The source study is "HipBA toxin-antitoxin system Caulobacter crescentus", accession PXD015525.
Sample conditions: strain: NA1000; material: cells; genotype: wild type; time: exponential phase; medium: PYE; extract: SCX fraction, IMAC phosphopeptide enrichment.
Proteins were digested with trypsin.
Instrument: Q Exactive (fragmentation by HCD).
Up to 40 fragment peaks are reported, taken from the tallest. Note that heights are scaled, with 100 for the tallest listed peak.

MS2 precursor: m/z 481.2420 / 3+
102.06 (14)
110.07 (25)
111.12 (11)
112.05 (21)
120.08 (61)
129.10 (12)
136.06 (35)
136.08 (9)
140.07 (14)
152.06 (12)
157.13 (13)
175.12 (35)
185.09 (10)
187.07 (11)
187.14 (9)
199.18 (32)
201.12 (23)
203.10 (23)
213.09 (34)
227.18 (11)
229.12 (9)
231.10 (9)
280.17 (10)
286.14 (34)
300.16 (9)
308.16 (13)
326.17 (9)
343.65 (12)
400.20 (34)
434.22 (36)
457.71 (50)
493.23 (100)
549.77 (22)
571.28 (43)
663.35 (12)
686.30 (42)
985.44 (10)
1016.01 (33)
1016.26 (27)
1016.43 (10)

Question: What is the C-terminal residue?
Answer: Arginine, written R.

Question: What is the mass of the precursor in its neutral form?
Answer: 1440.704 Da = 3 × (m/z − 1.00728).

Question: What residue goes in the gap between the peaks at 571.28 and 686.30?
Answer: Peak-to-peak difference 115.02; matches aspartate (D), residue mass 115.03.

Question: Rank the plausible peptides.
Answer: ETLIADLDHAGMR, almost certain, 99%

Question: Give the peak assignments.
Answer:
102.06  a1
110.07  imm. H
175.12  y1
187.07  internal-AD
199.18  internal-LI-CO
201.12  internal-DL-CO
203.10  a2
213.09  b2-H2O
227.18  internal-LI
229.12  internal-DL
231.10  b2
286.14  y5++
300.16  internal-IAD
326.17  b3-H2O
343.65  y6++
400.20  y7++
434.22  y4
457.71  y8++
493.23  y9++
549.77  y10++
571.28  y5
686.30  y6
985.44  y9

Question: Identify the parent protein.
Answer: GTPase Obg/CgtA (cgtA, B8GYI7), residues 102 to 114.

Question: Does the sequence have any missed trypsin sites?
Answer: Zero.

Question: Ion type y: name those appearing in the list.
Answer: y1, y4, y5, y6, y7, y8, y9 and y10.